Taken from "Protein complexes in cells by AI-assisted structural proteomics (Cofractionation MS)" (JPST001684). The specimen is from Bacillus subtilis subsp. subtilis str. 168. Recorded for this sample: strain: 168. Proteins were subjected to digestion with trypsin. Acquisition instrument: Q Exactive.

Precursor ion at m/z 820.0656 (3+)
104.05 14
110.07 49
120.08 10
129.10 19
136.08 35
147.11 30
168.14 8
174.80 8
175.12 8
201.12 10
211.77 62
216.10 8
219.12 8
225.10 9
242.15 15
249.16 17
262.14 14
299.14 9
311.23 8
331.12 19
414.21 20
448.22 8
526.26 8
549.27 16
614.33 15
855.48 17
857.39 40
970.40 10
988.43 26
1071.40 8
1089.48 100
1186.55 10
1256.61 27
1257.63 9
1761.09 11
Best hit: IYHSLIQSGADAITMGNHTWDK 0.99
Precursor mass error: +0.1 ppm
Intensity explained: 74%
Bond coverage: 11 of 21
Protein match: 2',3'-cyclic-nucleotide 2'-phosphodiesterase (ymdB, O31775)
Neutral mass: 2457.175 Da
Residues whose order the peaks leave open: I1-H3, S4-L5, I6-Q7, S8-A12, G16-H18
Peak annotations: imm M at 104.05, imm H at 110.07, y1-H2O at 129.10, imm Y at 136.08, y1 at 147.11, int(SL) at 201.12, y3-NH3++ at 216.10, int(HS) at 225.10, int(IQ) at 242.15, a2 at 249.16, y2 at 262.14, int(SGAD) at 331.12, b3 at 414.21, y3 at 448.22, y4 at 549.27, b5 at 614.33, b7 at 855.48, y7 at 857.39, y8 at 988.43, y9 at 1089.48, b12 at 1256.61